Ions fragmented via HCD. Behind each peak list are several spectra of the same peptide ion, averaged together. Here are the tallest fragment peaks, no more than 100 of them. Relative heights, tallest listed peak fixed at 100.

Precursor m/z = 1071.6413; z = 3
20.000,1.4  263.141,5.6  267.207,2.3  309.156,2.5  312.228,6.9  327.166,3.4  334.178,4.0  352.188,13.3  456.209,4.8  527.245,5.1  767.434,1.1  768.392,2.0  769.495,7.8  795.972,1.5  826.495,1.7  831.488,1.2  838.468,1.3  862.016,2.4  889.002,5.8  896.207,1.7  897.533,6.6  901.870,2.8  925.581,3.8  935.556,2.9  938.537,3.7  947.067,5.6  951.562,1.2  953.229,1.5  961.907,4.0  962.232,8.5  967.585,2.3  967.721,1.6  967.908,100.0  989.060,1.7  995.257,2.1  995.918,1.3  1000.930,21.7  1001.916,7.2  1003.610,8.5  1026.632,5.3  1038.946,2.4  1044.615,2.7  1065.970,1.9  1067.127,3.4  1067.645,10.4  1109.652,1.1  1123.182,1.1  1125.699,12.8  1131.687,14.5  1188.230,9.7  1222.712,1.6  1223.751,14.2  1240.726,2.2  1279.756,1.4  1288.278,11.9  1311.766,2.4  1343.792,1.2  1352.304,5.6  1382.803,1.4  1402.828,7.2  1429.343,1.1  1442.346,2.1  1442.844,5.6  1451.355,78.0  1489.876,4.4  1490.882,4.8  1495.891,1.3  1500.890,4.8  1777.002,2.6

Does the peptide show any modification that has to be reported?
No reportable modification.

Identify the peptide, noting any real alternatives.
VLVPTQEAIQKLVAARLAADVTGVPTLLVAR (prob. 0.99)

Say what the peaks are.
int(PTQ-H2O) at 309.156 | b3 at 312.228 | int(PTQ) at 327.166 | int(PTQE) at 456.209 | int(PTQEA) at 527.245 | b7 at 767.434 | y7 at 769.495 | y16++ at 826.495 | b8 at 838.468 | y17++ at 862.016 | y18++ at 897.533 | y9 at 925.581 | y19++ at 947.067 | b9 at 951.562 | y28+++ at 967.908 | y29+++ at 1000.930 | y20++ at 1003.610 | y10 at 1026.632 | b20++ at 1044.615 | p-NH3+++ at 1065.970 | y21++ at 1067.645 | y22-NH3++ at 1123.182 | y11 at 1125.699 | y22++ at 1131.687 | y23++ at 1188.230 | b24++ at 1222.712 | y24++ at 1223.751 | y12 at 1240.726 | y25-NH3++ at 1279.756 | y25++ at 1288.278 | y13 at 1311.766 | y26-NH3++ at 1343.792 | y26++ at 1352.304 | y14 at 1382.803 | y27++ at 1402.828 | y28-H2O++ at 1442.346 | y28-NH3++ at 1442.844 | y28++ at 1451.355 | b14 at 1490.882 | y15 at 1495.891 | y29++ at 1500.890